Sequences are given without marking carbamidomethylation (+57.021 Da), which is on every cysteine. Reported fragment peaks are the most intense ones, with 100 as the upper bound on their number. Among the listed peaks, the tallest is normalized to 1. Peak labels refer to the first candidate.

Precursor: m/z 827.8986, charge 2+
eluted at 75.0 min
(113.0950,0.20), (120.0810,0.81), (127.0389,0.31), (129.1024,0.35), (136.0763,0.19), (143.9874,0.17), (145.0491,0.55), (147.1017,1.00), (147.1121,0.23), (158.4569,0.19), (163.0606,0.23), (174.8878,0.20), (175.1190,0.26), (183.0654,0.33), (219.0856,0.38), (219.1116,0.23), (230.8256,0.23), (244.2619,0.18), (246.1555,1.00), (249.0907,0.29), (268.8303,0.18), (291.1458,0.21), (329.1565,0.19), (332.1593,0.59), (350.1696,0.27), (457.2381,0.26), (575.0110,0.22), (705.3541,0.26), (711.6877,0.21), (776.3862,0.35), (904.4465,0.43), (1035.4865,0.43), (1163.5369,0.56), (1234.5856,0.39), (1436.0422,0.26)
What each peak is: 175.1190 [y1 +R], 246.1555 [y2 +A], 705.3541 [y7], 776.3862 [y8 +A], 904.4465 [y9 +Q], 1035.4865 [y10 +M], 1163.5369 [y11 +Q], 1234.5856 [y12 +A], 350.1696 [b3 +TTF], 332.1593 [b3-H2O], 219.1116 [internal FA], 120.0810 [immonium F]
Matches:
- TTFAAQMQATATADAR (0.99)
PTMs: none; Monoisotopic mass: 1653.7781 Da; Precursor error: +2.8 ppm; Bonds covered: 9 of 15; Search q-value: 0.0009; From protein: Cilia- and flagella-associated protein 100 (FAP100, A8I4E9); Location: 65-80; Organism: Chlamydomonas reinhardtii

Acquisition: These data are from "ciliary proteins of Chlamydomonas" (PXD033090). The material is from Chlamydomonas reinhardtii. Sample conditions: strain: 21gr (CC-1690, mt+); genotype: wild type; material: cilia. The proteins underwent trypsin digestion. Spectra were acquired by HCD fragmentation; the instrument was Q Exactive HF.